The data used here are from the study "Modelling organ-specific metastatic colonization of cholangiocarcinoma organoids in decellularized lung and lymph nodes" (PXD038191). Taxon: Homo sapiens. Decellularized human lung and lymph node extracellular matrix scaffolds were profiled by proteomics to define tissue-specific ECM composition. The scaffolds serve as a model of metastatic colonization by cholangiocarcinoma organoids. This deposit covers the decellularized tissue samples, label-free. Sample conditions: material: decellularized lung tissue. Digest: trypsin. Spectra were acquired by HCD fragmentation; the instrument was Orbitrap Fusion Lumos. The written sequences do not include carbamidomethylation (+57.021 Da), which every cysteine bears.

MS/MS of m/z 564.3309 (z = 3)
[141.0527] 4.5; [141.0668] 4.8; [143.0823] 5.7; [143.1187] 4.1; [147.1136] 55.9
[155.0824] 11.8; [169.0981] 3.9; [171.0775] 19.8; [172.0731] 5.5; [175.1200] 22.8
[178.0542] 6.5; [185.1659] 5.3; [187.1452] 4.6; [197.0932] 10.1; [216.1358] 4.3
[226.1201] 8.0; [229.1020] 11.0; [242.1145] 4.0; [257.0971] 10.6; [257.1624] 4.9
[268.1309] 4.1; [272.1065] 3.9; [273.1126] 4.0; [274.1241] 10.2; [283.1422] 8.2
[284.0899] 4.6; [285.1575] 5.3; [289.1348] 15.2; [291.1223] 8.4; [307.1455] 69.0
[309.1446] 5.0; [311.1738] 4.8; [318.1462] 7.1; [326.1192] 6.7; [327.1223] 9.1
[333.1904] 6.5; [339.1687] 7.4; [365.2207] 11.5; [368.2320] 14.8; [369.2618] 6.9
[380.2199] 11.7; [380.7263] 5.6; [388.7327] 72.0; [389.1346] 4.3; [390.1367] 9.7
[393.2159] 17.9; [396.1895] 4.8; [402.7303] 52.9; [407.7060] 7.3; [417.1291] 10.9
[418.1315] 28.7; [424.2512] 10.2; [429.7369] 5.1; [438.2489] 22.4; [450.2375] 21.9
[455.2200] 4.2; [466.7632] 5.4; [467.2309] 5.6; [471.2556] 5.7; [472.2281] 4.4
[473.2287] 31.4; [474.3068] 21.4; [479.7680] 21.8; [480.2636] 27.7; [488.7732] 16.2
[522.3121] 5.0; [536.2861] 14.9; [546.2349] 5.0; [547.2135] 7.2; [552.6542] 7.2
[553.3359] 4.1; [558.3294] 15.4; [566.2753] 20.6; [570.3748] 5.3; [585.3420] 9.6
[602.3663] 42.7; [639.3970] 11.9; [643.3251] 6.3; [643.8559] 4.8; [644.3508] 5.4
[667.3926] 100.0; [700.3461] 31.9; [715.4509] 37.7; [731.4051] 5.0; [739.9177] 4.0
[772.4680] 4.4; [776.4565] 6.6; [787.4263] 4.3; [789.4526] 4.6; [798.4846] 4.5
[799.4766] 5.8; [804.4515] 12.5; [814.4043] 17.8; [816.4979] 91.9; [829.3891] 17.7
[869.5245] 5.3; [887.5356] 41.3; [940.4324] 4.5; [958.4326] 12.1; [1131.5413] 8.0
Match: IVRPSNHATIQSIVR - secure, 99%
Modifications: none
Chemical formula: C73H127N25O21
Calculated mass: 1689.9638 Da
Intensity explained: 43%
Cleavages seen: 10 of 14
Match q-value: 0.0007
Source protein: Growth/differentiation factor 10 (GDF10, P55107)
Position in protein: 416-430
Measured neutral mass: 1689.971 Da
Order taken from the database: P4-N6, S12-V14
Identified fragments:
  175.1200 y1
  474.3068 y4
  602.3663 y5
  715.4509 y6
  816.4979 y7
  887.5356 y8
  739.9177 y13(2+)
  789.4526 y14(2+)
  369.2618 b3
  667.3926 b6
  804.4515 b7
  402.7303 b7(2+)
  438.2489 b8(2+)
  488.7732 b9(2+)
  257.1624 y2-17
  585.3420 y5-17
  798.4846 y7-18
  799.4766 y7-17
  869.5245 y8-18
  731.4051 y13-17(2+)
  787.4263 b7-17
  429.7369 b8-17(2+)
  479.7680 b9-18(2+)
  480.2636 b9-17(2+)
  643.8559 b12-18(2+)
  644.3508 b12-17(2+)
  185.1659 a2
  639.3970 a6
  776.4565 a7
  558.3294 precursor-18(3+)